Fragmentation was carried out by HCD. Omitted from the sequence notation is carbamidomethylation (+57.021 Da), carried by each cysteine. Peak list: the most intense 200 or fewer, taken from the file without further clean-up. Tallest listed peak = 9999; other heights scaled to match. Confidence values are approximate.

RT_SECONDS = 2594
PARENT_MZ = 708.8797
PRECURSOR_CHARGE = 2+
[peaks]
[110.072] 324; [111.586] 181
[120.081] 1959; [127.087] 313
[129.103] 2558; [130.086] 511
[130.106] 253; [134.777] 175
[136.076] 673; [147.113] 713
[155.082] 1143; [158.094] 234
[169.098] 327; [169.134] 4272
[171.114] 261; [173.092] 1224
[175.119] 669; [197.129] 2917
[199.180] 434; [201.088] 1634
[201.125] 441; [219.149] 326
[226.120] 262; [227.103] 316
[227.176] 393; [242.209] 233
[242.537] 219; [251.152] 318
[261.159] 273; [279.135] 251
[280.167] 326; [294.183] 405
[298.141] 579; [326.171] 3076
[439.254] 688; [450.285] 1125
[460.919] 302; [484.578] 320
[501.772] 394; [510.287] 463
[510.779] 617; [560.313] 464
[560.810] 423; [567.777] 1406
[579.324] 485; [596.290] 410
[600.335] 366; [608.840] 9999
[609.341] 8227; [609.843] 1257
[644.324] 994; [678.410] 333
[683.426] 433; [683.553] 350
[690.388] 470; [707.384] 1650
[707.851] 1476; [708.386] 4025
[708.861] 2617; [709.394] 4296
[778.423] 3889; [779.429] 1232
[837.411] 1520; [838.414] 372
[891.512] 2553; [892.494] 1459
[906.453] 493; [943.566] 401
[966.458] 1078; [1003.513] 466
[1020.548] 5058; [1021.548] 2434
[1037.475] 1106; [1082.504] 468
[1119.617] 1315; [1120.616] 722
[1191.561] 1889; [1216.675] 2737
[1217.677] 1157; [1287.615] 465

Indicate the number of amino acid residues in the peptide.
The peptide is 12 residues long.

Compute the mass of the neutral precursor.
In daltons, 1415.745, from (m/z − 1.00728) × 2.

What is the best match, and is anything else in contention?
AEPVELAQEFRK - high, 99%

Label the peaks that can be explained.
147.11 -> y1; 450.29 -> y3; 579.32 -> y4; 778.42 -> y6; 891.51 -> y7; 1020.55 -> y8; 510.78 -> y8 2+; 1119.62 -> y9; 560.31 -> y9 2+; 1216.68 -> y10; 608.84 -> y10 2+; 201.09 -> b2; 298.14 -> b3; 129.10 -> y1-H2O; 130.09 -> y1-NH3; 1003.51 -> y8-NH3; 501.77 -> y8-H2O 2+; 600.34 -> y10-NH3 2+; 173.09 -> a2; 169.13 -> int. PV-CO; 197.13 -> int. PV; 227.10 -> int. EP; 326.17 -> int. EPV; 439.25 -> int. PVEL; 120.08 -> imm. F; 130.11 -> y1-H2O isotope; 560.81 -> y9 2+ isotope; 609.34 -> y10 2+ isotope; 609.84 -> y10 2+ 2nd isotope; 779.43 -> y6 isotope; 1021.55 -> y8 isotope; 1120.62 -> y9 isotope; 1217.68 -> y10 isotope

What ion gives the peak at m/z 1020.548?
The peak at m/z 1020.548 is assigned to y8, which represents the last 8 residues (ELAQEFRK), charge 1+.

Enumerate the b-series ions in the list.
b2 and b3.